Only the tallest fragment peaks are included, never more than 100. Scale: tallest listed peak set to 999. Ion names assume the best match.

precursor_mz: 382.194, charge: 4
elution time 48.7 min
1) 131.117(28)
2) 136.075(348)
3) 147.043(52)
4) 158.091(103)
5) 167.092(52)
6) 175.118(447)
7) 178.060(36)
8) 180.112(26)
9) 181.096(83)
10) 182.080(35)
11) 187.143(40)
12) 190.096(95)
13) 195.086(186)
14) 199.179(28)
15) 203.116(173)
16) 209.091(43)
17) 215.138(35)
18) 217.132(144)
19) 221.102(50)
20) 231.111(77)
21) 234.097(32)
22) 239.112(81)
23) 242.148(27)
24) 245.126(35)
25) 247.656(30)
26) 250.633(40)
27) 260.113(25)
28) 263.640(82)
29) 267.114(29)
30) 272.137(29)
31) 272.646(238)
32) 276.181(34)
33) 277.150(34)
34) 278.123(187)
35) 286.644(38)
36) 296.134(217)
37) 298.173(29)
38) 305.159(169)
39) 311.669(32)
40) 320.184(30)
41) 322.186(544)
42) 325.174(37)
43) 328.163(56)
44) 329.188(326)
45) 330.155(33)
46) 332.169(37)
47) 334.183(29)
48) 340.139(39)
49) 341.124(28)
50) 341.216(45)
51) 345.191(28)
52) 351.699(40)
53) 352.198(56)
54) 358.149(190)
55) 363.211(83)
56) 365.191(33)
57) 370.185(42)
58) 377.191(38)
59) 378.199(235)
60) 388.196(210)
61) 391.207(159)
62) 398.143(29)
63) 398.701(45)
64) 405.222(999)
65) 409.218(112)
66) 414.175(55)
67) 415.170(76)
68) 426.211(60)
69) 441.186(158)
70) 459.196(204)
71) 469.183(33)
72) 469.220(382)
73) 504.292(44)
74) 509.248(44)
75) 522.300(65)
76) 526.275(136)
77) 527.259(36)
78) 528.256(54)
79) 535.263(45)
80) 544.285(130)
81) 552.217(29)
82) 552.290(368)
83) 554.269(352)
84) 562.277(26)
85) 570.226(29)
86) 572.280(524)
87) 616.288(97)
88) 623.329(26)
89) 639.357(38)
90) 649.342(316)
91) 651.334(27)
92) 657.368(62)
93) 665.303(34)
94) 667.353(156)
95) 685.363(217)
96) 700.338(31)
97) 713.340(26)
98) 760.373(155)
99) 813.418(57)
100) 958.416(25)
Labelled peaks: 175.118 -> y1 +R, 322.186 -> y2 +F, 469.220 -> y3 +M[Oxidation], 616.288 -> y4 +F, 713.340 -> y5 +P, 358.149 -> b3 +YGH, 459.196 -> b4 +T, 572.280 -> b5 +L, 286.644 -> b5^2, 685.363 -> b6 +I, 813.418 -> b7 +Q, 158.091 -> y1-17, 305.159 -> y2-17, 405.222 -> y3-64, 552.290 -> y4-64, 649.342 -> y5-64, 340.139 -> b3-18, 441.186 -> b4-18, 554.269 -> b5-18, 667.353 -> b6-18, 334.183 -> b6-18^2, 398.701 -> b7-17^2, 330.155 -> a3, 544.285 -> a5, 657.368 -> a6, 278.123 -> internal GHT-18, 296.134 -> internal GHT, 352.198 -> internal HTL, 409.218 -> internal GHTL, 136.075 -> Y immonium
Candidate sequences:
#1 YGHTLIQPFM[Oxidation]FR	confident, 99%
Mods: oxidation on M10
Formula: C72H104N18O17S
Calculated mass: 1524.7548 Da
Intensity explained: 60%
Bond coverage: 9 of 11
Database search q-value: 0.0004
Protein: Myeloperoxidase (Mpo, P11247)
Residues: 474-485
Organism: Mus musculus
Measured neutral mass: 1524.747 Da
Order not fixed by the main ion series: Y1-H3

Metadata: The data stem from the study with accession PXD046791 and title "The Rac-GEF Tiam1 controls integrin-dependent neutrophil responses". Biological source: Mus musculus. The proteins were cleaved with trypsin. MS instrument: Orbitrap Fusion Lumos | fragmentation: HCD.